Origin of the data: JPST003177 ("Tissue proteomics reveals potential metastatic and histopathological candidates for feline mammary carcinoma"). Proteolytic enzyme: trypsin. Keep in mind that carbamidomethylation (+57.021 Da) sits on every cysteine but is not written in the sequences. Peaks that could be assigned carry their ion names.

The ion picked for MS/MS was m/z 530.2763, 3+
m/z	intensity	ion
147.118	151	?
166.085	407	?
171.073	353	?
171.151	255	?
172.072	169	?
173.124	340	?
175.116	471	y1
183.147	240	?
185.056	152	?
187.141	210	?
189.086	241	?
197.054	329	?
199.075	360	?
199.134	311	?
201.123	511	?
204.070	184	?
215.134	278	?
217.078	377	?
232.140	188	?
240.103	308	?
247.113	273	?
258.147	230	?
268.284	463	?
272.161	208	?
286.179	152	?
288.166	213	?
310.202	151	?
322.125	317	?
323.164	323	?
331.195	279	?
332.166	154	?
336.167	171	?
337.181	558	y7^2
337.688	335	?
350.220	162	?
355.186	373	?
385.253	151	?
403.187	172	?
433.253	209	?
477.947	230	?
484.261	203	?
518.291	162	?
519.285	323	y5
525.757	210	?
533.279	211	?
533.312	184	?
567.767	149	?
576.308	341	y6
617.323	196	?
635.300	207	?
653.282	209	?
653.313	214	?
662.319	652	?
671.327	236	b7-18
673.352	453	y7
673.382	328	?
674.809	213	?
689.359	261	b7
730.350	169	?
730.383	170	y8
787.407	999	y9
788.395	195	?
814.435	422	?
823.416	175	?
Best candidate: QLATTSSLGGPGSGSLR (90%)
Modified residues: none
Intensity explained: 21%
Measured neutral mass: 1587.807 Da
Residues the ladder does not order: Q1-S7, S13-L16